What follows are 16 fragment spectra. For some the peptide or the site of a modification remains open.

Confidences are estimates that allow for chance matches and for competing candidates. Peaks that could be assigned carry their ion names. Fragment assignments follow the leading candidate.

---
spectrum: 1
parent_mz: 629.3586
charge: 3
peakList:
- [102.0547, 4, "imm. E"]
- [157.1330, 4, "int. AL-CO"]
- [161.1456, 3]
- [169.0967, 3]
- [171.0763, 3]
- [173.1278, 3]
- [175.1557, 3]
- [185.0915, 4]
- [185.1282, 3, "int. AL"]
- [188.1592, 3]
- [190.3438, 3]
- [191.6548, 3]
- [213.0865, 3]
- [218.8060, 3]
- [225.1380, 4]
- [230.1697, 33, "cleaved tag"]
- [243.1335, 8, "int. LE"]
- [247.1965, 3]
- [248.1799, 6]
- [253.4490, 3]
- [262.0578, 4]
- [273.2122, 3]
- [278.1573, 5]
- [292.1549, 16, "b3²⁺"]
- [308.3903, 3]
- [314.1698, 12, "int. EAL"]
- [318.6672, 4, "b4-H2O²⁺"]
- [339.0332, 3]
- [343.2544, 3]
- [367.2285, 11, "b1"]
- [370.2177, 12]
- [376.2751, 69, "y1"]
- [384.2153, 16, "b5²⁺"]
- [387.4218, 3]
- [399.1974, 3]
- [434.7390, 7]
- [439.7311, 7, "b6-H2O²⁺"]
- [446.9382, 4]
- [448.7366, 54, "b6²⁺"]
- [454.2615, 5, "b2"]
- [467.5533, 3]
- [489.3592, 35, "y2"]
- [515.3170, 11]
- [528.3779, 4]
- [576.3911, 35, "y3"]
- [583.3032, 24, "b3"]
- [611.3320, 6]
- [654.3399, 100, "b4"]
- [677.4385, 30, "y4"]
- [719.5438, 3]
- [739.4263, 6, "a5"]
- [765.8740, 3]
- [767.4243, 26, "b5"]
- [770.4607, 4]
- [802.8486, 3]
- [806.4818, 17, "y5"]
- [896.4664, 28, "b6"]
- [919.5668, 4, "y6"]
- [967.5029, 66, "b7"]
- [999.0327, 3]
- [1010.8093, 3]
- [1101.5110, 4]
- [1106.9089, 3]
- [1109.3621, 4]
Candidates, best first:
1) [TMT6plex]-HSEALEALETSIK[TMT6plex] (near certain)

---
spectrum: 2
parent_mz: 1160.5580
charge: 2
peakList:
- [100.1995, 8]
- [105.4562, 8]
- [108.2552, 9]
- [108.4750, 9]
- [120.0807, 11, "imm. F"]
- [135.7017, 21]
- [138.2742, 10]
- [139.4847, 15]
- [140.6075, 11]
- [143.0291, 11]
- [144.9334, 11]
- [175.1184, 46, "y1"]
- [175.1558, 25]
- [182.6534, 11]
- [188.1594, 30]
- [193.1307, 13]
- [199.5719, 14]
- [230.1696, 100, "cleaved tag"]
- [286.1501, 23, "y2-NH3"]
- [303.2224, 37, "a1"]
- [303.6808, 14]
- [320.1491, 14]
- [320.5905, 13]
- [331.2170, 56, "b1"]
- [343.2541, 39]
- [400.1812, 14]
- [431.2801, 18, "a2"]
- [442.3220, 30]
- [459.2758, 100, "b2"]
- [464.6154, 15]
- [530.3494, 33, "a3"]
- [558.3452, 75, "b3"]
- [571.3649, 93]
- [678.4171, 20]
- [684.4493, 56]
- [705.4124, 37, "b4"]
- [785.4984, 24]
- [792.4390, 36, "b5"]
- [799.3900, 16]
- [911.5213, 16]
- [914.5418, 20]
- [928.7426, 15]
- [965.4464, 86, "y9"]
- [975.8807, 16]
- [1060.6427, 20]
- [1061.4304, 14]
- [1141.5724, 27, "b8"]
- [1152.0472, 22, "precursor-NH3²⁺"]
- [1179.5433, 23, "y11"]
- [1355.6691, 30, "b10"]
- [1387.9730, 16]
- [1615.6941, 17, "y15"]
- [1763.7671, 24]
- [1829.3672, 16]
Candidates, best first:
1) [TMT6plex]-TQVFSFSDVDASSATNMQR (very likely)

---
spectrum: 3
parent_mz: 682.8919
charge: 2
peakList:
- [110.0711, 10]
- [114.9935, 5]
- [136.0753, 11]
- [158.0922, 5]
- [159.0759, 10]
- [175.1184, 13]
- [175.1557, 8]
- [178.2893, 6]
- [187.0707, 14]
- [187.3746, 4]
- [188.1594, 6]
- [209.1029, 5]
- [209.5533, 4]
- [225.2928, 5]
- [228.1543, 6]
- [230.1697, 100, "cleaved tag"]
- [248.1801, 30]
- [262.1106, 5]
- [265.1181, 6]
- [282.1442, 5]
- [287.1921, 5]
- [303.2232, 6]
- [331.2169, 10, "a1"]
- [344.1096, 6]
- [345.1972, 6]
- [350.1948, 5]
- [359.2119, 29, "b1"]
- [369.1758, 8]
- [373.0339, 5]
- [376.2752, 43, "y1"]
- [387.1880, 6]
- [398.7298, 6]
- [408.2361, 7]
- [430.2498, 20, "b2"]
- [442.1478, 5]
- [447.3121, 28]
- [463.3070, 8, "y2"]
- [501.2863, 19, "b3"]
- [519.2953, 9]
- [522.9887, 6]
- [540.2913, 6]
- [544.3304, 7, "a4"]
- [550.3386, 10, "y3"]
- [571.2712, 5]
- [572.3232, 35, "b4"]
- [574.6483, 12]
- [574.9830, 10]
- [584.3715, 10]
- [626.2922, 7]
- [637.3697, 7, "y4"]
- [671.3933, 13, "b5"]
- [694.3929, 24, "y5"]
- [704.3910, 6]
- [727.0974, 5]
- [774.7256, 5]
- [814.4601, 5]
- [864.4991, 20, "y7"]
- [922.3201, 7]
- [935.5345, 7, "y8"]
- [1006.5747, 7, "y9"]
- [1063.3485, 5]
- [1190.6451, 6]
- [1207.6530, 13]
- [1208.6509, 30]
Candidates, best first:
1) [TMT6plex]-EAAAVGSSSK[TMT6plex] (near certain)

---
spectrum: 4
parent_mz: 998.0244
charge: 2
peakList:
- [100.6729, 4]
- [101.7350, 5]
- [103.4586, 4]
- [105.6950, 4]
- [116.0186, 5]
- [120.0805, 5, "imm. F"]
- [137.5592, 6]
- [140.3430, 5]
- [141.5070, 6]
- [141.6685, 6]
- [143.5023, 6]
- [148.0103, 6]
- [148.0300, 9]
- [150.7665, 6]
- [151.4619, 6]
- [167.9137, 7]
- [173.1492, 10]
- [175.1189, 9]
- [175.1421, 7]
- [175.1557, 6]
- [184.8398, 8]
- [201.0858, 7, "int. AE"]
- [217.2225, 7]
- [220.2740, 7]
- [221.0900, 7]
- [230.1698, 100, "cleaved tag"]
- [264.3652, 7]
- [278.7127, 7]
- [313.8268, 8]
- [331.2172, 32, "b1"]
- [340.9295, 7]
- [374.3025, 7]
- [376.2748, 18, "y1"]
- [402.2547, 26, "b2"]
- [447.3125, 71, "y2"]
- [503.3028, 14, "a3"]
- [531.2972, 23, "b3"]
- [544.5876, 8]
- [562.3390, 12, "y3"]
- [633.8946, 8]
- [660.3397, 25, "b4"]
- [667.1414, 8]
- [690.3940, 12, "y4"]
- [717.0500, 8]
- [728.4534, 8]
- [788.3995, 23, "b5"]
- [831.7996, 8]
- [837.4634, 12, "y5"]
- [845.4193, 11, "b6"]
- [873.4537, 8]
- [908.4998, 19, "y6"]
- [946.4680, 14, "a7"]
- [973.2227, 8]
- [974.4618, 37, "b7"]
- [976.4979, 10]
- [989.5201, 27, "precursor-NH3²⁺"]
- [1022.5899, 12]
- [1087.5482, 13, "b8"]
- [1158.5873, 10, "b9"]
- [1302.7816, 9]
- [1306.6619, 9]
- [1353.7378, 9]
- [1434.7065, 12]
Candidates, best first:
1) [TMT6plex]-TAEEQGELAFQDAK[TMT6plex] (near certain)

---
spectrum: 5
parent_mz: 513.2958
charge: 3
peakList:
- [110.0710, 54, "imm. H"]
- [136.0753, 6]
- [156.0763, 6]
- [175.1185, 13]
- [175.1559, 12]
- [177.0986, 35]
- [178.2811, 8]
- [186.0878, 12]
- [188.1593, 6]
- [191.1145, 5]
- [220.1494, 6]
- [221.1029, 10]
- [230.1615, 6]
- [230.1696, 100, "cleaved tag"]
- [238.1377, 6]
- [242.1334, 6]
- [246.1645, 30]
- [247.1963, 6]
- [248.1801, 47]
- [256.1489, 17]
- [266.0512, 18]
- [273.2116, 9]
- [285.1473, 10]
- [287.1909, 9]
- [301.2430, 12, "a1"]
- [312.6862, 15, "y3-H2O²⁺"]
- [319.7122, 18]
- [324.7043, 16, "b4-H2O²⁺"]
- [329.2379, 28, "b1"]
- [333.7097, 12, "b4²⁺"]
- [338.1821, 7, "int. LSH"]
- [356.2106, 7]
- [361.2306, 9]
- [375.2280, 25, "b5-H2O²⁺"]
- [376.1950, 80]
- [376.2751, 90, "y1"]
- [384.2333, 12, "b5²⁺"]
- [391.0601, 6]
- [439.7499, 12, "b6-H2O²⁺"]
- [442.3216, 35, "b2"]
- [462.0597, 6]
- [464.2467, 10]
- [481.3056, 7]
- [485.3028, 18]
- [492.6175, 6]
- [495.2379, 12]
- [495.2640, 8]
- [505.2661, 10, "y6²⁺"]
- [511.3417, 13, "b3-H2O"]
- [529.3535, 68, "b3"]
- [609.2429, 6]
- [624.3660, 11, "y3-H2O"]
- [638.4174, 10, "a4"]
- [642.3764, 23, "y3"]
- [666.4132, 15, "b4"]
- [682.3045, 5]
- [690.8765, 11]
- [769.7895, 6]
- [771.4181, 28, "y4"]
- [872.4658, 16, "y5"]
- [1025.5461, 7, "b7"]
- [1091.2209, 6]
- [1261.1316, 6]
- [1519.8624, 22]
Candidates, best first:
1) [TMT6plex]-VLSHTEEHK[TMT6plex] (near certain)

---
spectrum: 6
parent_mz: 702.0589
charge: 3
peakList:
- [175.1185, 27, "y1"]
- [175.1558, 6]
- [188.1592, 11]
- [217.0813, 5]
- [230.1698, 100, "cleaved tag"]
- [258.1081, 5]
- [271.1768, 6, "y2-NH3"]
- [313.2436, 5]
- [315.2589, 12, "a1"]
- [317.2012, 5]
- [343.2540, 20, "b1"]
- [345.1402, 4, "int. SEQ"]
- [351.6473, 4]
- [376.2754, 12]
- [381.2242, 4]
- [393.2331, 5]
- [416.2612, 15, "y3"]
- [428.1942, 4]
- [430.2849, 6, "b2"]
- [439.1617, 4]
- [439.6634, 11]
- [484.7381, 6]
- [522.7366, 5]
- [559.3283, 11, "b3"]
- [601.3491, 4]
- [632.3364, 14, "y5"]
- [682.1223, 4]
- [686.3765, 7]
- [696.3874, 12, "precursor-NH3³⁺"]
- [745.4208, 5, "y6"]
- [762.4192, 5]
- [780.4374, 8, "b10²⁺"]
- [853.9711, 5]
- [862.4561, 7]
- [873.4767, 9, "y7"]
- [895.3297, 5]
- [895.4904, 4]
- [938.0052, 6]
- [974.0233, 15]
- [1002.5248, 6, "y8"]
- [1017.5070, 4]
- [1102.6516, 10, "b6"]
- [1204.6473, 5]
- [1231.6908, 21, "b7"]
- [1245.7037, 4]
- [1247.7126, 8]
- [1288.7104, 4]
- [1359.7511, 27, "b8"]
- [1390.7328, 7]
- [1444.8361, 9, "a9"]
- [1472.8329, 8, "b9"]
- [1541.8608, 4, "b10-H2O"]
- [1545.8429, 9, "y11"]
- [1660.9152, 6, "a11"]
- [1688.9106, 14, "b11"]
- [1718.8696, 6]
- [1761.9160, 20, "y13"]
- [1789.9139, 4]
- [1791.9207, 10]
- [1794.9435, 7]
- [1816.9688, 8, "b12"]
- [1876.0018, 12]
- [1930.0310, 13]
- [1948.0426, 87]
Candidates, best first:
1) [TMT6plex]-LSEGEK[TMT6plex]EQISEQLR (near certain)

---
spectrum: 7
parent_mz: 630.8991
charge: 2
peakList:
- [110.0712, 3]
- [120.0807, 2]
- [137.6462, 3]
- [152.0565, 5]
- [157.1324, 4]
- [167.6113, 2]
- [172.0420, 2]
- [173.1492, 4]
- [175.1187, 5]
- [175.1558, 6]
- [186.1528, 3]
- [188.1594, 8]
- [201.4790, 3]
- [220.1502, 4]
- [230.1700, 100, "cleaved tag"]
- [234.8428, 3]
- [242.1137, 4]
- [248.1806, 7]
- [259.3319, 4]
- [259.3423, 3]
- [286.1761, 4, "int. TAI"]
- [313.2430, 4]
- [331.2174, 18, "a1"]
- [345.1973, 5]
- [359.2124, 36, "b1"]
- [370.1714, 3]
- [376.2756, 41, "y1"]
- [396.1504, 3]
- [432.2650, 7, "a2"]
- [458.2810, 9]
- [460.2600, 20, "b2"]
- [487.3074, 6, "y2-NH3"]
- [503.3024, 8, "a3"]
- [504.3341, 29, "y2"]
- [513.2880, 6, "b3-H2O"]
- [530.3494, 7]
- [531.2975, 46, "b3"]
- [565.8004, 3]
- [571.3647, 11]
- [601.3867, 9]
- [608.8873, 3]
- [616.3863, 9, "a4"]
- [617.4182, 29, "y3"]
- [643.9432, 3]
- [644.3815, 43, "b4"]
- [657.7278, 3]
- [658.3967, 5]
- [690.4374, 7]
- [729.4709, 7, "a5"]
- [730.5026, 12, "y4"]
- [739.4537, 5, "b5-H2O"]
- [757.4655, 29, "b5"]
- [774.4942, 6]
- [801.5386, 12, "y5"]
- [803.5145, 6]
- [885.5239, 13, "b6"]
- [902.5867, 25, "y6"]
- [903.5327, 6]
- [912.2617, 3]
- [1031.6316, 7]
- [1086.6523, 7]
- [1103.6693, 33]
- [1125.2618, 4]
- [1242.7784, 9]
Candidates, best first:
1) [TMT6plex]-ETAILQK[TMT6plex] (near certain)

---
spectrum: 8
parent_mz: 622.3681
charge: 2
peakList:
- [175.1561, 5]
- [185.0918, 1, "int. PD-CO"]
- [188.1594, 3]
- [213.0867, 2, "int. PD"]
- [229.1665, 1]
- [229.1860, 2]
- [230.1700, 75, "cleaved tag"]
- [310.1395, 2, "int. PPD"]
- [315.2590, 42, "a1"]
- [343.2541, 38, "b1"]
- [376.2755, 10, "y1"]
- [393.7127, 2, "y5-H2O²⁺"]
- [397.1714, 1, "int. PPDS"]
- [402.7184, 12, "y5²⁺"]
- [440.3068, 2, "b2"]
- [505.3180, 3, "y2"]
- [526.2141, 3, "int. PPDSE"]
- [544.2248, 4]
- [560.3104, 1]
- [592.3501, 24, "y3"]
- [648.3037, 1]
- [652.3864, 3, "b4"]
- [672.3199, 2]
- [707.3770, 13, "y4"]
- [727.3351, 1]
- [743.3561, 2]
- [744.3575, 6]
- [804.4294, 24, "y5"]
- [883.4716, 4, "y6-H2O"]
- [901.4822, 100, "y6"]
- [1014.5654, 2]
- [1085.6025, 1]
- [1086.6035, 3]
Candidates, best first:
1) [TMT6plex]-IPPDSEK[TMT6plex] (near certain)

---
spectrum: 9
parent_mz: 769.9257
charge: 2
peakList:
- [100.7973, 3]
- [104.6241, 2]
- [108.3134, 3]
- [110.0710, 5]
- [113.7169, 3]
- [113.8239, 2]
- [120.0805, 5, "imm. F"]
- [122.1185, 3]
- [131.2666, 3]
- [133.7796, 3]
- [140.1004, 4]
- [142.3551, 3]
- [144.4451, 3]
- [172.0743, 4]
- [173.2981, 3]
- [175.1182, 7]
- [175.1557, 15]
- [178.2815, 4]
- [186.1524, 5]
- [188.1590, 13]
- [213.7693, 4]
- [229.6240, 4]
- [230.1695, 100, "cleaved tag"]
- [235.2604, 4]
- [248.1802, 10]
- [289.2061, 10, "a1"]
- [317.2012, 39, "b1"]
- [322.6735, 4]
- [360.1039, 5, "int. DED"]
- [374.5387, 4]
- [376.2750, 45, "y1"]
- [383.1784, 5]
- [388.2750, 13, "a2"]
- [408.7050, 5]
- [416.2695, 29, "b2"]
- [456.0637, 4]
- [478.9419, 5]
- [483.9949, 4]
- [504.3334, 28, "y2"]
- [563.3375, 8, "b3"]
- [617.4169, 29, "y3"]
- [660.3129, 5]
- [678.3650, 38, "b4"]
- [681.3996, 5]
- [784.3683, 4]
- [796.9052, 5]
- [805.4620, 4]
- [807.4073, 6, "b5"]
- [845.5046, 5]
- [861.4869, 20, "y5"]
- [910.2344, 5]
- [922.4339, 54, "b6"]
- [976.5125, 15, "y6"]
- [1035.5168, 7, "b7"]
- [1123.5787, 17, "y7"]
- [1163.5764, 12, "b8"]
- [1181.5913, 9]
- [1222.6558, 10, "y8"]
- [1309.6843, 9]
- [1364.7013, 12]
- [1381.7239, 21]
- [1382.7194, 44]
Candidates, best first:
1) [TMT6plex]-SVFDEDLQK[TMT6plex] (near certain)

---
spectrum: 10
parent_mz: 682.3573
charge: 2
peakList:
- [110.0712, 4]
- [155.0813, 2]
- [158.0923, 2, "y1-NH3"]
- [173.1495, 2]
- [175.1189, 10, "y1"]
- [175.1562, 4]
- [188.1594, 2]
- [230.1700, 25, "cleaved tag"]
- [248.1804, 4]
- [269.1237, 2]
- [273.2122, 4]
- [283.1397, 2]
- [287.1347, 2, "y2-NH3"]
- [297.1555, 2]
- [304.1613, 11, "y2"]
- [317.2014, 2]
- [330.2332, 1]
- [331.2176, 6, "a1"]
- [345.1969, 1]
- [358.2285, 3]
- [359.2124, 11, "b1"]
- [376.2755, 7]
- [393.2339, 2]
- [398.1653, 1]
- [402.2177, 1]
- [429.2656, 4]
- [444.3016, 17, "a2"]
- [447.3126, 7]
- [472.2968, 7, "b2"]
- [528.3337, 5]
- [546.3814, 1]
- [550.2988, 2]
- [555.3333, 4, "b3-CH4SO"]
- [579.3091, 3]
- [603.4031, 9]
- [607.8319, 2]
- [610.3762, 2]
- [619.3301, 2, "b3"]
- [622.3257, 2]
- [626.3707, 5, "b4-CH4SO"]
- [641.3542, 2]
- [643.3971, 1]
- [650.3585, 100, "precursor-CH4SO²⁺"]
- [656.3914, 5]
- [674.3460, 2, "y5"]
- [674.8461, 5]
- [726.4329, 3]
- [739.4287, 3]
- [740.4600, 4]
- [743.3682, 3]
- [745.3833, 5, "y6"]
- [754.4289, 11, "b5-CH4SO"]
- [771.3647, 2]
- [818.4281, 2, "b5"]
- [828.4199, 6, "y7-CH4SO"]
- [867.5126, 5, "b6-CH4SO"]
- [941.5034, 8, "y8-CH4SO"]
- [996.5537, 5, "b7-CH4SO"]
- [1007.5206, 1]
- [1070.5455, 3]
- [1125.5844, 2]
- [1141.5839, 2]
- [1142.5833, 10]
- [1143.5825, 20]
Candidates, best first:
1) [TMT6plex]-EIM[Oxidation]AQLEER (near certain)

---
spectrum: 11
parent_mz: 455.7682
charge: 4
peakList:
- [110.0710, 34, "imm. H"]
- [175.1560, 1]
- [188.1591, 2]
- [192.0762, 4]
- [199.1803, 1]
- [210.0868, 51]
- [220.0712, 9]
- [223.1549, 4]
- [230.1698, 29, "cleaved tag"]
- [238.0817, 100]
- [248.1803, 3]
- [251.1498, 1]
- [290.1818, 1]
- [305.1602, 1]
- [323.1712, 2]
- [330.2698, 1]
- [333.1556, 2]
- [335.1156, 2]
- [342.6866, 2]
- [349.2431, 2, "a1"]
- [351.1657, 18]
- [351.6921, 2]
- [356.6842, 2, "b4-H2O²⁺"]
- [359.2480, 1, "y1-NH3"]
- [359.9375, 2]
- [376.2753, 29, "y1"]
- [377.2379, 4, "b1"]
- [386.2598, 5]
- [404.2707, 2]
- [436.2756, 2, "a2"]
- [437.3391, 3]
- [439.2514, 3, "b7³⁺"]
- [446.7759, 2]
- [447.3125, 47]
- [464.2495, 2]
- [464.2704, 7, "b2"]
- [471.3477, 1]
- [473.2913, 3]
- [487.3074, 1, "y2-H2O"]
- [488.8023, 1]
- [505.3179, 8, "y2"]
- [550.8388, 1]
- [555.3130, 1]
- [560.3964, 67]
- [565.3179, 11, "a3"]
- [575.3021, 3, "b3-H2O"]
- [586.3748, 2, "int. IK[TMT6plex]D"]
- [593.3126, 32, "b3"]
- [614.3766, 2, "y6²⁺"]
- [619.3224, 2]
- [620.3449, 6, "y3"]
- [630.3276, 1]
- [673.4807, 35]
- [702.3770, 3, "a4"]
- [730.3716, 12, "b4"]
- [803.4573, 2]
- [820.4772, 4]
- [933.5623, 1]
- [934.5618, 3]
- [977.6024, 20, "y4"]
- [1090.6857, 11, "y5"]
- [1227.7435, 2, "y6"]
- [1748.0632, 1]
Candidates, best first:
1) [TMT6plex]-FSEHIK[TMT6plex]DEK[TMT6plex] (near certain)

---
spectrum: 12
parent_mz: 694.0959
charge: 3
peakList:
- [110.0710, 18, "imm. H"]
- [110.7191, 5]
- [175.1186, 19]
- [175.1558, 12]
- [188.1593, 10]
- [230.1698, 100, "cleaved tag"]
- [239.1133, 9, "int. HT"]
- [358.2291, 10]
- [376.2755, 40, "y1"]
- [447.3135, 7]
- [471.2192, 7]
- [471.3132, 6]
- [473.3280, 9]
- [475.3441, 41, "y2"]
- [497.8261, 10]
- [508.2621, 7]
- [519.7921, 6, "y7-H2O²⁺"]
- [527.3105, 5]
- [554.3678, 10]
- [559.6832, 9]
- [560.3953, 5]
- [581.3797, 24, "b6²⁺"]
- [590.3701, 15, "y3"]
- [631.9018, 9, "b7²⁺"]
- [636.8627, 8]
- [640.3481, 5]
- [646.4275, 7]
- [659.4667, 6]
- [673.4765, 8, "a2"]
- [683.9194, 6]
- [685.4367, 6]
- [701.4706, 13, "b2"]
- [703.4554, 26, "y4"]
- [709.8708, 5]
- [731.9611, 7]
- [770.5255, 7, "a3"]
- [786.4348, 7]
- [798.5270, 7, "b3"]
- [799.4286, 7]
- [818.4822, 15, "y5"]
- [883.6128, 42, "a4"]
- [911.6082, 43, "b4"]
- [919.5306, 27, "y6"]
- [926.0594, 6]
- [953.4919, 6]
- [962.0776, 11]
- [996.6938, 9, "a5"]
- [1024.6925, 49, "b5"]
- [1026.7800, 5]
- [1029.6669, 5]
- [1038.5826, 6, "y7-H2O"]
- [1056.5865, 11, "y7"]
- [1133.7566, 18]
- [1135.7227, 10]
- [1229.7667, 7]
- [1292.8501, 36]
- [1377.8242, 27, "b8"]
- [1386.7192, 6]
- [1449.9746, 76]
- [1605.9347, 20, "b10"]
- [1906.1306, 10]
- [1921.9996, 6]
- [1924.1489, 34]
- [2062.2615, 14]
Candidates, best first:
1) [TMT6plex]-NK[TMT6plex]PILHTDLDVK[TMT6plex] (near certain)

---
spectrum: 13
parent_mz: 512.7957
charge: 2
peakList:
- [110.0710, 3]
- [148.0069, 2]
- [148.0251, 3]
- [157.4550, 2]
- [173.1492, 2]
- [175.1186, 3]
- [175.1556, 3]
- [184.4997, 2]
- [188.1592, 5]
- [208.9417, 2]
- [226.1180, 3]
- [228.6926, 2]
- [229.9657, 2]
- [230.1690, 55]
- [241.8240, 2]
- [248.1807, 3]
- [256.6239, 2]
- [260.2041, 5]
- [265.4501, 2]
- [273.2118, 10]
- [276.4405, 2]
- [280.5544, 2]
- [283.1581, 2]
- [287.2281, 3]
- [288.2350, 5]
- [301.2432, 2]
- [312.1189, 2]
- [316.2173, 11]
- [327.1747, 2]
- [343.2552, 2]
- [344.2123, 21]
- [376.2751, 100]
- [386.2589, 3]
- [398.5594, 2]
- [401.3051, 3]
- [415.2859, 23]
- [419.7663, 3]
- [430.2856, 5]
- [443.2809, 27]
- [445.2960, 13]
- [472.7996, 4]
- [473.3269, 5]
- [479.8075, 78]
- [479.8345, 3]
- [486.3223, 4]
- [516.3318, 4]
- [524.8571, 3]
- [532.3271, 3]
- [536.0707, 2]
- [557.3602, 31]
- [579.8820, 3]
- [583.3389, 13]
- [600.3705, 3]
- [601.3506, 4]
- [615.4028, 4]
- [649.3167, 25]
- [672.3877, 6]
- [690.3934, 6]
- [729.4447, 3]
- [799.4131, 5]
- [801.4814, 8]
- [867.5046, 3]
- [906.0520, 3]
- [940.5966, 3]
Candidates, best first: no reliable match

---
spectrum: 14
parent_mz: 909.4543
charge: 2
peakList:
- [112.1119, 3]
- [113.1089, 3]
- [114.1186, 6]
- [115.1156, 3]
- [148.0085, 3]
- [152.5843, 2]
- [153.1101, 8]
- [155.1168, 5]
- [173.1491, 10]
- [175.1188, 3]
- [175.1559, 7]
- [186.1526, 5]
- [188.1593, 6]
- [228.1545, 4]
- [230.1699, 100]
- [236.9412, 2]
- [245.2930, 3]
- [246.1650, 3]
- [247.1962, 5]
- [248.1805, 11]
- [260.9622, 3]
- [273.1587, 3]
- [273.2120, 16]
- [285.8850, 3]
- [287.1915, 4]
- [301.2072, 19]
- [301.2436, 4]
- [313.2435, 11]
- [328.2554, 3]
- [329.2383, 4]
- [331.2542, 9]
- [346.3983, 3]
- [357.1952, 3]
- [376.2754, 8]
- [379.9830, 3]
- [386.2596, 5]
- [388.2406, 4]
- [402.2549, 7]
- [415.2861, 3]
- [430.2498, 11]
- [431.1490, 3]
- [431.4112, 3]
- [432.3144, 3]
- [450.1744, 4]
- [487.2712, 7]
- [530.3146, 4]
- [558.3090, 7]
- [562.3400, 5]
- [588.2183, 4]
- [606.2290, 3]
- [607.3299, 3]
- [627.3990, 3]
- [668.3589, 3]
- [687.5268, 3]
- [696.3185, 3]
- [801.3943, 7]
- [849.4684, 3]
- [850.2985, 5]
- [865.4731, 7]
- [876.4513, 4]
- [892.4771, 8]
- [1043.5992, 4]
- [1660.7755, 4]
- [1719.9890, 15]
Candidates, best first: no confident match

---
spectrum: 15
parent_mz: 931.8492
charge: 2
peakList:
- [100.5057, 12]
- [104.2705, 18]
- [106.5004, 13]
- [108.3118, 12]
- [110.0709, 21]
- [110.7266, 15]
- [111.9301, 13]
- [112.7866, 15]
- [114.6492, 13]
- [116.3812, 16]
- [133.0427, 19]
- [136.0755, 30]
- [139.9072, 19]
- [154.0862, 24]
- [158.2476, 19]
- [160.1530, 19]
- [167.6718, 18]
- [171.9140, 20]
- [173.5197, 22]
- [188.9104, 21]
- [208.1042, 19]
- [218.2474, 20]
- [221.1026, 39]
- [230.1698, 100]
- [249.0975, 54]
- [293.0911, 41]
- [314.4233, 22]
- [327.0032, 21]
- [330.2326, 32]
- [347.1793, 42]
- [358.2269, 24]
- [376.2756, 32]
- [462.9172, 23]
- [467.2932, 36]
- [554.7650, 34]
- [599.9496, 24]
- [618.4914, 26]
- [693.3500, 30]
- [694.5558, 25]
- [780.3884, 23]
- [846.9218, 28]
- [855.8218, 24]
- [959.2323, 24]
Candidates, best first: unidentified

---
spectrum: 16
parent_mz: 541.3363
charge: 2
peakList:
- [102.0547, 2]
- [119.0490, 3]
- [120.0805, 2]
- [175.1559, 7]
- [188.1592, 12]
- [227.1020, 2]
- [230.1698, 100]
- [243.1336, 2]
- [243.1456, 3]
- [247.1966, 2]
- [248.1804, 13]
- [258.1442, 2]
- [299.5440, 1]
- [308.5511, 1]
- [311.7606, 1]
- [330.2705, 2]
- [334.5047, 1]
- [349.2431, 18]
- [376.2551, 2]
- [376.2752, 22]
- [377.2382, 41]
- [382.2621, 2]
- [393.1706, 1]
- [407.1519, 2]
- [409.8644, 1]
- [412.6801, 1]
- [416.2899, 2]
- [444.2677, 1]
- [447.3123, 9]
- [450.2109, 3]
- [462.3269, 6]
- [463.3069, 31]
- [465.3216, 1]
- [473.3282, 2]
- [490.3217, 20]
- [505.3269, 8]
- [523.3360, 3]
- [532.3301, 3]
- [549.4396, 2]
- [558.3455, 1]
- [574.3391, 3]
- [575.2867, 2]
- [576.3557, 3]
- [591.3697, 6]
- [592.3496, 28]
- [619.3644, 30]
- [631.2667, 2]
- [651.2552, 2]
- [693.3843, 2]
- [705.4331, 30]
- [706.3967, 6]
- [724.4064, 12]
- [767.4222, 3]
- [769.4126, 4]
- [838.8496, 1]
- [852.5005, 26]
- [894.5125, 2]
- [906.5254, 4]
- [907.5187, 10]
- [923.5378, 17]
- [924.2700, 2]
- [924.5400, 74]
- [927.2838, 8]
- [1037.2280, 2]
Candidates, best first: no peptide assigned

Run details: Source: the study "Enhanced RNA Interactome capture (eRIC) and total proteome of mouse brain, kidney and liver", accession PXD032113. Sample organism: Mus musculus. Organ cryosections UV-crosslinked (254 nm) or not, lysed, poly(A) RNPs captured on LNA2.T beads and RNase-eluted; SP3 digestion, TMT10plex labelling, high-pH fractionation; nano-LC C18 on Orbitrap Fusion Lumos, positive DDA. Digestion protease: trypsin. MS/MS acquired on Orbitrap Fusion Lumos.